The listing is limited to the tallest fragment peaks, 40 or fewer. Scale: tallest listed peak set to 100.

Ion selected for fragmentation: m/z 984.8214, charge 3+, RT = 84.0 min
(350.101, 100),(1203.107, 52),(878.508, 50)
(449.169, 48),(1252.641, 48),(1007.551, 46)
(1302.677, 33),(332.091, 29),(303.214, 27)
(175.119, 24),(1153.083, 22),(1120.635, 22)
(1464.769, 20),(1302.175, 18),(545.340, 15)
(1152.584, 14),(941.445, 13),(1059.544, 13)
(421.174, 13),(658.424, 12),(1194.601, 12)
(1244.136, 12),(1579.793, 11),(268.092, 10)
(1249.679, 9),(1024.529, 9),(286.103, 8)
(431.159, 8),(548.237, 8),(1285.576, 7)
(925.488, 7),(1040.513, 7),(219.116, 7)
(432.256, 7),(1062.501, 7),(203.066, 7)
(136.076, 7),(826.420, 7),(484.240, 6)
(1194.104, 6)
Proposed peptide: DSM(ox)VVTWARPVDDGGTEIEGYILEKR
Conf.: 99%
PTMs: oxidation on M3
Chemical formula: C128H202N34O44S
Mass error: +3.0 ppm
Backbone bonds with an ion: 18 of 25
Protein match: Titin (TTN, Q8WZ42)
Protein positions: 25843-25868
Organism: Homo sapiens
Residues whose order the peaks leave open: D1-S2, A8-R9, P10-D12, G14-T16, G20-Y21
Fragment ions:
mz,ion
175.119,y1+
303.214,y2+
432.256,y3+
545.340,y4+
658.424,y5+
878.508,y7+
1007.551,y8+
1120.635,y9+
1249.679,y10+
1464.769,y13+
1579.793,y14+
1059.544,y19++
1152.584,y20++
1203.107,y21++
1252.641,y22++
1302.175,y23++
203.066,b2+
350.101,b3+
449.169,b4+
548.237,b5+
1062.501,b9+
1194.104,y21-H2O++
1194.601,y21-NH3++
1244.136,y22-NH3++
286.103,b3-CH4SO+
332.091,b3-H2O+
431.159,b4-H2O+
484.240,b5-CH4SO+
421.174,a4+
136.076,Imm-Y
1153.083,y20++ iso1
1302.677,y23++ iso1

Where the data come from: The sample was obtained from Homo sapiens. The sample: clinical group: histologically normal; time: fetal; material: heart; extract: basic reversed-phase peptide fractionation; method: basic reversed-phase fractionation, LTQ Orbitrap Elite; fraction: 03. Digest: trypsin. Tandem mass spectra were obtained by HCD.